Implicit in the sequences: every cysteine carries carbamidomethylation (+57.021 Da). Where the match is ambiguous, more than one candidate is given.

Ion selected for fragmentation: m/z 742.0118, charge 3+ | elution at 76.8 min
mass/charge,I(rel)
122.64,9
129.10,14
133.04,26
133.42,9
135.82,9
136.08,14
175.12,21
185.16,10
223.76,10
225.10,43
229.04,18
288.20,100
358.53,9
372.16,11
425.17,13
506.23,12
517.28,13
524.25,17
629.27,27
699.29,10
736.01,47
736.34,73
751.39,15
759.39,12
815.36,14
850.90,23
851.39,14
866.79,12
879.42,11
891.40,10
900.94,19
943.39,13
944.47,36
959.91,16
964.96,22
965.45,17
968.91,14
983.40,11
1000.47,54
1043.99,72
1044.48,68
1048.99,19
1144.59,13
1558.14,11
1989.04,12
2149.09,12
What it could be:
1. HSAEVAGYQDSIGQLENDLR plus a sodium ion in place of a proton (+21.982 Da), site not determined, 90%
Labelled peaks: {"175.12": "y1+ +R", "288.20": "y2+ +L", "517.28": "y4+ +ND", "759.39": "y6+ +LE", "944.47": "y8+ +GQ", "1144.59": "y10+ +SI", "850.90": "y15++", "964.96": "y17++ +EV", "1000.47": "y18++ +A", "1043.99": "y19++ +S", "225.10": "b2+ +HS", "425.17": "b4+ +AE", "524.25": "b5+ +V", "815.36": "b8+ +AGY", "968.91": "b18++", "506.23": "b5-H2O+", "959.91": "b18-H2O++", "736.01": "p-H2O+++", "736.34": "p-NH3+++", "136.08": "immonium Y"}

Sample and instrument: Sample from Homo sapiens. Cleaved with trypsin. MS2 spectra: HCD, acquired on Orbitrap Eclipse.